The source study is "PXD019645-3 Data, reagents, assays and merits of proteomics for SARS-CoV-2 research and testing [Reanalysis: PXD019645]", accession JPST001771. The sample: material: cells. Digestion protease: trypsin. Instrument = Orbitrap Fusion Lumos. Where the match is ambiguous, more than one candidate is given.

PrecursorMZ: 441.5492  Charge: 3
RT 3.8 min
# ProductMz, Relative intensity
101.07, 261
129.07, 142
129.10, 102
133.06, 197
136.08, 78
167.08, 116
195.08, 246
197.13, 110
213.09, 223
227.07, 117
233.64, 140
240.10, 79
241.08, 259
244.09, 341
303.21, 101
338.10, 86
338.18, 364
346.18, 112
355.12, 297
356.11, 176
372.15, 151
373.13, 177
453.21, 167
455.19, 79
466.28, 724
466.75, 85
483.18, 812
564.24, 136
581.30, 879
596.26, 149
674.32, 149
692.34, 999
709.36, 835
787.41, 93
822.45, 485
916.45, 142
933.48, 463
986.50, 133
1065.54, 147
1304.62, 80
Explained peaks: 303.21 -> y2 +RK; 466.28 -> y3 +Y; 233.64 -> y3 2+; 581.30 -> y4 +D; 709.36 -> y5 +Q; 822.45 -> y6 +L; 1065.54 -> y8 +DQ; 373.13 -> b3 +QED; 129.10 -> y1-H2O; 692.34 -> y5-NH3; 346.18 -> y5-H2O 2+; 933.48 -> y7-NH3; 466.75 -> y7-H2O 2+; 240.10 -> b2-H2O; 241.08 -> b2-NH3; 355.12 -> b3-H2O; 356.11 -> b3-NH3; 483.18 -> b4-H2O; 596.26 -> b5-H2O; 101.07 -> a1; 244.09 -> DQ internal; 136.08 -> immonium Y
Best candidate: QEDQLQDYRK
Assignment confidence: 0.99
Chemical formula: C55H87N17O21
Calculated monoisotopic mass: 1321.6262 Da
Error: -0.4 ppm
Cleavages seen: 7 of 9
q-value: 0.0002
Observed mass: 1321.626 Da
Stretches of unproven order: Q1-E2, R9-K10